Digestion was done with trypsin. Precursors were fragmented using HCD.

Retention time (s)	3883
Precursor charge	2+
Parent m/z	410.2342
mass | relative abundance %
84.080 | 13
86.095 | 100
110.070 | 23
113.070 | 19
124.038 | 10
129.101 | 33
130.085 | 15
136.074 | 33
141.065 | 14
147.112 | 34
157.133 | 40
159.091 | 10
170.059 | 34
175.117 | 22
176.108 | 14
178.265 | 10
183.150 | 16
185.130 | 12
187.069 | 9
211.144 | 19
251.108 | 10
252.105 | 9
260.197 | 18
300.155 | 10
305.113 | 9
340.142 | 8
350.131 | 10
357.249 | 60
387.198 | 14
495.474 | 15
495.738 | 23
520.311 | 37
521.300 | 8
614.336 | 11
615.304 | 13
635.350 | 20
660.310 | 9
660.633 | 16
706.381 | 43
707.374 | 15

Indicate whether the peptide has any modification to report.
No modification to report.

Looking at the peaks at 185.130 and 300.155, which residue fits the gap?
The two peaks differ by 115.025; this matches aspartate (D), residue mass 115.027.

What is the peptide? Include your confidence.
#1 LADYPIK - very high, 99%

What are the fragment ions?
84.080 [imm K-NH3], 86.095 [imm L/I], 129.101 [y1-H2O], 130.085 [y1-NH3], 136.074 [imm Y], 147.112 [y1], 157.133 [a2], 183.150 [internal PI-CO], 185.130 [b2], 187.069 [internal AD], 211.144 [internal PI], 260.197 [y2], 300.155 [b3], 357.249 [y3], 520.311 [y4], 635.350 [y5], 706.381 [y6]

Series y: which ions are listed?
y1, y2, y3, y4, y5 and y6.

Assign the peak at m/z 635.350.
m/z 635.350: y5, the last 5 residues (DYPIK), charge 1+.

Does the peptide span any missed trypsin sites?
No.